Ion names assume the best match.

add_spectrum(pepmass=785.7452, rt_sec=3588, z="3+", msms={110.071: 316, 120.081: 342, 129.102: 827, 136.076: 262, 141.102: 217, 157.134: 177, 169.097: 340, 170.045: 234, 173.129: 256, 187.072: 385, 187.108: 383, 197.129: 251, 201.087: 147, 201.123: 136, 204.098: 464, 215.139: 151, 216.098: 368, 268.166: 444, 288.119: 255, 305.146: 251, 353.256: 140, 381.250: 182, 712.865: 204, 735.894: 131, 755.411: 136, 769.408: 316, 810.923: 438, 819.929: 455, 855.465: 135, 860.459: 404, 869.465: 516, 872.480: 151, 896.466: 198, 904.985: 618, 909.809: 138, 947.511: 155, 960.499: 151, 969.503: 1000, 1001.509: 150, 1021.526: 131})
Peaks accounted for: y2 at 204.098, y3 at 305.146, b2 at 169.097, b3 at 268.166, b4 at 381.250, b13++ at 712.865, b14++ at 769.408, b15++ at 819.929, b16++ at 869.465, b17++ at 904.985, b18++ at 969.503, y2-NH3 at 187.072, y3-NH3 at 288.119, b15-H2O++ at 810.923, b16-H2O++ at 860.459, b17-NH3++ at 896.466, b18-H2O++ at 960.499, a2 at 141.102, a4 at 353.256, int IS-CO at 173.129, int PV at 197.129, int AE at 201.087, int IS at 201.123, int LT at 215.139, int TN at 216.098, H immonium at 110.071, Y immonium at 136.076
Peptide: APVISAEKAYHEQLTVAEITNA
Confidence: very high
Modifications: none
Chemical formula: C104H167N27O35
Calculated monoisotopic mass: 2354.2118 Da
Share of listed intensity explained: 74%
Cleavages seen: 11 of 21
Organism: Homo sapiens

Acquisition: Organisms in this study: Escherichia coli and Homo sapiens. Sample conditions: strain: A549; material: cells. Enzyme field: none; sample not digested. MS instrument: Orbitrap Exploris 480 | fragmentation: HCD.